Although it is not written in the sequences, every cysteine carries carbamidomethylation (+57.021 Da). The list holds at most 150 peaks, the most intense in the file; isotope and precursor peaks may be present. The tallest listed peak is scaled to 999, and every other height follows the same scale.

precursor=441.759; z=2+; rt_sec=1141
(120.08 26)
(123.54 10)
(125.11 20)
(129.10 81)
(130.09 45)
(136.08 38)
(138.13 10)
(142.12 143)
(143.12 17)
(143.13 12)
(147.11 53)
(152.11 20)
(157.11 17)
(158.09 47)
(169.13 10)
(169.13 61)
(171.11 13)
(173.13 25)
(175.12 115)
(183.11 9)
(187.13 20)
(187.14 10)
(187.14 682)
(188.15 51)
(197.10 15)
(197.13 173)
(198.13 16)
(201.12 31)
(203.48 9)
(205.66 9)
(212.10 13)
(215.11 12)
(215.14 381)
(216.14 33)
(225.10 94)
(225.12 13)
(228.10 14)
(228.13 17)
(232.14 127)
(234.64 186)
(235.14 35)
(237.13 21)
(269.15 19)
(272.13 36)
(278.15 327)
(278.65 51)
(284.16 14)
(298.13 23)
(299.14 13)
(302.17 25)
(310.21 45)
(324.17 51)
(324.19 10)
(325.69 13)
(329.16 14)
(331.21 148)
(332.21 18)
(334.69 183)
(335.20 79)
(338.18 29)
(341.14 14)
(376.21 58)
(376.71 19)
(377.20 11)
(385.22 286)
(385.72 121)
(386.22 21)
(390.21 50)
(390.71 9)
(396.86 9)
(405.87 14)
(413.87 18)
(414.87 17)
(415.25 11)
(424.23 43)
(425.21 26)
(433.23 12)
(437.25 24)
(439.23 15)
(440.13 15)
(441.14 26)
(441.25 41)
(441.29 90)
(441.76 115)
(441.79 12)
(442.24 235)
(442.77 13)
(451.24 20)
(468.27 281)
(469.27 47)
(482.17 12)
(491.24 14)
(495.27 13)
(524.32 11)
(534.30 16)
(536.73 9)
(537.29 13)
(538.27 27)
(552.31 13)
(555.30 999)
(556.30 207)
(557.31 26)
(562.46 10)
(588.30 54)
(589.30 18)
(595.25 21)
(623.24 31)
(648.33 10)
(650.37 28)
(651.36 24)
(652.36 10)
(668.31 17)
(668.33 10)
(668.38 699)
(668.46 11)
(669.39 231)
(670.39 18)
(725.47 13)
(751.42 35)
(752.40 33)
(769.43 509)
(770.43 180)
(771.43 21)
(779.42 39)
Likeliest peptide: ITISHVGR
Reliability: 0.99
Mods: none
Formula: C38H67N13O11
Calculated mass: 881.5083 Da
Bonds covered: 7 of 7
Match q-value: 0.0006
Organism: Mus musculus
Precursor neutral mass: 881.503 Da
Fragment ions: 555.30 y5 | 668.38 y6 | 187.14 a2 | 769.43 y7 | 215.14 b2 | 278.15 y5++ | 385.22 y7++ | 468.27 y4 | 669.39 y6 13C | 556.30 y5 13C | 234.64 y4++ | 334.69 y6++ | 770.43 y7 13C | 197.13 b2-H2O | 331.21 y3 | 232.14 y2 | 385.72 y7++ 13C | 175.12 y1 | 441.76 parent++ | 225.10 internal SH | 335.20 y6++ 13C | 376.21 y7-H2O++ | 278.65 y5++ 13C | 188.15 a2 13C | 324.17 internal SHV | 469.27 y4 13C | 158.09 y1-NH3 | 310.21 b3-H2O | 751.42 y7-H2O | 235.14 y4++ 13C | 752.40 y7-NH3 | 216.14 b2 13C | 201.12 internal IS | 338.18 internal ISH | 650.37 y6-H2O | 538.27 y5-NH3 | 557.31 y5 13C2 | 173.13 internal IS-CO | 302.17 internal TIS | 651.36 y6-NH3 | 437.25 internal ISHV | 237.13 internal HV | 771.43 y7 13C2 | 386.22 y7++ 13C2 | 451.24 y4-NH3 | 269.15 y5-H2O++ | 376.71 y7-H2O++ 13C | 670.39 y6 13C2 | 332.21 y3 13C | 157.11 y1-H2O | 198.13 b2-H2O 13C | 534.30 b5-H2O | 197.10 internal SH-CO | 439.23 internal TISH | 284.16 internal TIS-H2O | 325.69 y6-H2O++ | 552.31 b5 | 537.29 y5-H2O | 215.11 y2-NH3 | 415.25 b4 | 524.32 a5 | 183.11 internal IS-H2O

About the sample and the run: Material from Mus musculus was analysed. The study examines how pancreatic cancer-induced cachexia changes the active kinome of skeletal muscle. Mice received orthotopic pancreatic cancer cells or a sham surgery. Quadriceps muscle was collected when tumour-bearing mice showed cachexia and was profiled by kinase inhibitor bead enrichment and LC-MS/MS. Sample conditions: strain: C57BL/6J; material: quadriceps muscle; extract: multiplexed kinase inhibitor bead enrichment. Digestion was done with trypsin. Measured on Q Exactive HF (HCD).